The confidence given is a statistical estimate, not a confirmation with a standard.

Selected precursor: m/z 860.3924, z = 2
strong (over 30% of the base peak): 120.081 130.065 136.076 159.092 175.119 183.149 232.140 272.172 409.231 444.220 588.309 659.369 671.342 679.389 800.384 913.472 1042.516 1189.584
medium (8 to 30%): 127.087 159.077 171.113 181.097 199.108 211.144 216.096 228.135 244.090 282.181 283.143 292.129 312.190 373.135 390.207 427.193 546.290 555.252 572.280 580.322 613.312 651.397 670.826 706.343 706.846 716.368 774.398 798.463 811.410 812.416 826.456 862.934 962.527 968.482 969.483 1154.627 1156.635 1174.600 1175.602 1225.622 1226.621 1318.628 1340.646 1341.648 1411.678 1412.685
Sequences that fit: {"GTNEEFEIEVQPDGR": "firm"}
Chemical formula: C72H110N20O29; Theoretical neutral mass: 1718.7748 Da; Mass error: -2.6 ppm; Explained intensity: 32%; Bond coverage: 11 of 14; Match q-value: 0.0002; Protein match: Fascin (PTSG_05707, F2UAZ6); Protein positions: 85-99; Neutral mass: 1718.770 Da
Ions assigned: y1 +R = 175.119 | y2 +G = 232.140 | y4 +PD = 444.220 | y5 +Q = 572.280 | y6 +V = 671.342 | y7 +E = 800.384 | y8 +I = 913.472 | y9 +E = 1042.516 | y10 +F = 1189.584 | y11 +E = 1318.628 | b2 +GT = 159.077 | y4-NH3 = 427.193 | y5-NH3 = 555.252 | internal-NEE = 373.135 | Imm-F = 120.081

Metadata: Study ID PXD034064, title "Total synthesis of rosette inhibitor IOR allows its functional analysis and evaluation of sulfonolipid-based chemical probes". enzyme=trypsin.